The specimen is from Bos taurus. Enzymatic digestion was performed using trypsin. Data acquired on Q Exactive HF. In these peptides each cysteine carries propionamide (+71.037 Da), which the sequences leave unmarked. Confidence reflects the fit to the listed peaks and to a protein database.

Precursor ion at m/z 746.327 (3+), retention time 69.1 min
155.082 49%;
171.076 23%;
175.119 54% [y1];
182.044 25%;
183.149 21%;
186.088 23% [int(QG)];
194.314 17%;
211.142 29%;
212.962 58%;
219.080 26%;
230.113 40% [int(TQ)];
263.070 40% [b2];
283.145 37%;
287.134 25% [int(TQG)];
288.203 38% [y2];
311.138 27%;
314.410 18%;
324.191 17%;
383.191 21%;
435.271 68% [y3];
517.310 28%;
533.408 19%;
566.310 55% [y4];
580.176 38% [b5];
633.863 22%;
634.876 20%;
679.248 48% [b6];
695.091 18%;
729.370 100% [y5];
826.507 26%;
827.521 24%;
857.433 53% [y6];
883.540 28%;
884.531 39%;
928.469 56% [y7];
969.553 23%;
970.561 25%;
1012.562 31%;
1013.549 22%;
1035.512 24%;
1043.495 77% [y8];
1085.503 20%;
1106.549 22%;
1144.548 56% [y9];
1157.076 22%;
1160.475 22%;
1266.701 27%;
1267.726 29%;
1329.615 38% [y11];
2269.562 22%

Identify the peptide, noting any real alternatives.
1. DM(ox)GEMVTQGQTDAQYMFLR, 0.90
2. DMGEM(ox)VTQGQTDAQYMFLR, 0.10

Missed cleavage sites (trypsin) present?
None present.

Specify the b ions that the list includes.
b2, b5 and b6.

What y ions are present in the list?
y1, y2, y3, y4, y5, y6, y7, y8, y9 and y11.

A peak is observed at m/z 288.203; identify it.
mz=288.203; ion=y2; description=the last 2 residues (LR), charge 1+